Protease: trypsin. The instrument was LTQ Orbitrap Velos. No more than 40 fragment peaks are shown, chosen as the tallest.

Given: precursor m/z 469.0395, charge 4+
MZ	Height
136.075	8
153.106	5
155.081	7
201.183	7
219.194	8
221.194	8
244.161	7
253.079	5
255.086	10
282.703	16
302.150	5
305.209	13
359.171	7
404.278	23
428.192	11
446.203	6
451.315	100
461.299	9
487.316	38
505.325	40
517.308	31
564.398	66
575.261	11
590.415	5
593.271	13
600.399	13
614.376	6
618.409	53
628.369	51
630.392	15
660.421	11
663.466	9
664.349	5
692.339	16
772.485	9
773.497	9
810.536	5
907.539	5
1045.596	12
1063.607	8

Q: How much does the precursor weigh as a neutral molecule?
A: 1872.129 Da, from (m/z − 1.00728) × 4.

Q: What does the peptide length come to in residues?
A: Length: 12 residues.

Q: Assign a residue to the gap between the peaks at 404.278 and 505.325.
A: The two peaks differ by 101.047; this matches threonine (T), residue mass 101.048.

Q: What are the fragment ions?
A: 451.32 -> y1 | 564.40 -> y2 | 282.70 -> y2++ | 663.47 -> y3 | 810.54 -> y4 | 628.37 -> y9++ | 404.28 -> b1 | 505.33 -> b2 | 618.41 -> b3 | 772.49 -> b5 | 1063.61 -> b8 | 487.32 -> b2-H2O | 600.40 -> b3-H2O | 1045.60 -> b8-H2O | 590.42 -> a3 | 155.08 -> int. PG | 302.15 -> int. PGF | 359.17 -> int. PGFG | 446.20 -> int. PGFGS | 593.27 -> int. PGFGSF | 305.21 -> intact tag

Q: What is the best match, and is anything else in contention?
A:
- [iTRAQ8plex]-VTLPGFGSFVLK[iTRAQ8plex] (confident, 99%)

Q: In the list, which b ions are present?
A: b1, b2, b3, b5 and b8.

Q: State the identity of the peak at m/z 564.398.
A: Assignment for m/z 564.398: y2, i.e. the last 2 residues (LK), charge 1+.

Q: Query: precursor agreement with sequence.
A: The theoretical value, m/z 469.0406, yields a relative error of -2.4 ppm.